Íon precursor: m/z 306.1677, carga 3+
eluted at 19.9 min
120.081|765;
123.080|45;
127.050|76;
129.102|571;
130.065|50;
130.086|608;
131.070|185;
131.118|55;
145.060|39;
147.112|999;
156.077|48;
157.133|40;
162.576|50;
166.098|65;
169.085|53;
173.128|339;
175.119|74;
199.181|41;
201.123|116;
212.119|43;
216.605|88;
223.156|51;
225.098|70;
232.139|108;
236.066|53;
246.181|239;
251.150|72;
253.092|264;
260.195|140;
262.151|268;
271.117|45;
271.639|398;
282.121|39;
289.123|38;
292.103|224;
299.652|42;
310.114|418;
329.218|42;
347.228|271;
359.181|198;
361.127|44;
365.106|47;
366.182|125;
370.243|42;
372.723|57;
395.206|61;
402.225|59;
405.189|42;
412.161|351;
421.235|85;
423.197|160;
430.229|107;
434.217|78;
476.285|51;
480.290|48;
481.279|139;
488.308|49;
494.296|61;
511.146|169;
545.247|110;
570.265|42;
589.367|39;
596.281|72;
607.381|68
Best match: GDHLFTVK (prob. 99%)
Elemental formula: C42H65N11O12
Mass error: -0.2 ppm
Intensity explained: 61%
Bond coverage: 6 of 7
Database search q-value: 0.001
Neutral mass: 915.481 Da
Peak assignments:
m/z 120.081: immonium F
m/z 129.102: y1-H2O
m/z 130.086: y1-NH3
m/z 145.060: a2
m/z 147.112: y1
m/z 173.128: internal TV-CO
m/z 201.123: internal TV
m/z 223.156: internal HL-CO
m/z 225.098: internal DH-CO
m/z 246.181: y2
m/z 251.150: internal HL
m/z 253.092: internal DH
m/z 282.121: a3
m/z 292.103: b3-H2O
m/z 310.114: b3
m/z 329.218: y3-H2O
m/z 347.228: y3
m/z 372.723: y6 2+
m/z 405.189: b4-H2O
m/z 421.235: y7-H2O 2+
m/z 423.197: b4
m/z 476.285: y4-H2O
m/z 494.296: y4
m/z 570.265: b5
m/z 589.367: y5-H2O
m/z 607.381: y5

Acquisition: This sample is of Arabidopsis thaliana origin. Sample conditions: strain: Col-0; genotype: wild type; material: thylakoid grana fraction. The protease here was trypsin. Mass spectrometer: Q Exactive. Fragmentation method: HCD.